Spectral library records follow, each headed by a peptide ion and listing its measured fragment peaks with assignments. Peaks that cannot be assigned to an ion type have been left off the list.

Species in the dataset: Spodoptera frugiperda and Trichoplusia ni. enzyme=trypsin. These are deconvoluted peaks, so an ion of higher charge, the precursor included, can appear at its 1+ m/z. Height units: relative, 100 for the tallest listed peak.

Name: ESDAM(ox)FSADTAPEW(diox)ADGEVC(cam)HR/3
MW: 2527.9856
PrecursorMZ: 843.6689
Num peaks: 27
120.081 6 F immonium
175.119 16 y1
199.071 7 b2-H2O
199.107 7 int. PE-CO
227.102 9 int. PE
267.116 6 int. M(ox)F-CO
274.103 6 int. SDA
295.112 5 int. M(ox)F
312.179 6 y2
314.098 12 b3-H2O
332.108 5 b3
385.135 27 b4-H2O
445.173 14 int. PEW(diox)
472.209 13 y3
516.210 5 int. APEW(diox)
532.169 14 b5-H2O
571.276 11 y4
631.233 10 int. PEW(diox)AD
757.339 34 y6
872.366 18 y7
943.402 11 y8
1144.446 7 y9-NH3
1161.473 11 y9
1290.508 5 y10
1369.553 9 y11-H2O
1387.565 100 y11
1458.602 12 y12
Match probability: 0.90

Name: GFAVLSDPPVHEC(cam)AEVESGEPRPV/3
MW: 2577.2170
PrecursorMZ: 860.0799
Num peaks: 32
110.072 3 H immonium
120.081 7 F immonium
143.118 6 int. AV-CO
171.113 3 int. AV
177.102 12 a2
185.165 5 int. VL-CO
205.097 24 b2
213.160 3 int. VL
215.139 3 y2
237.135 2 int. VH
254.162 3 int. PR
276.135 42 b3
294.182 4 int. PPV
318.181 3 int. FAV
347.208 7 a4
375.203 8 b4
431.240 4 int. PPVH
468.294 23 y4
560.284 3 int. PPVHE
654.361 3 y6
741.390 7 y7
870.432 6 y8
969.499 4 y9
1098.545 3 y10
1169.586 3 y11
1329.613 6 y12
1458.653 8 y13
1595.712 13 y14
1791.829 11 y16
1870.875 7 y17-H2O
1888.885 100 y17
2204.034 4 y20
Match probability: 0.99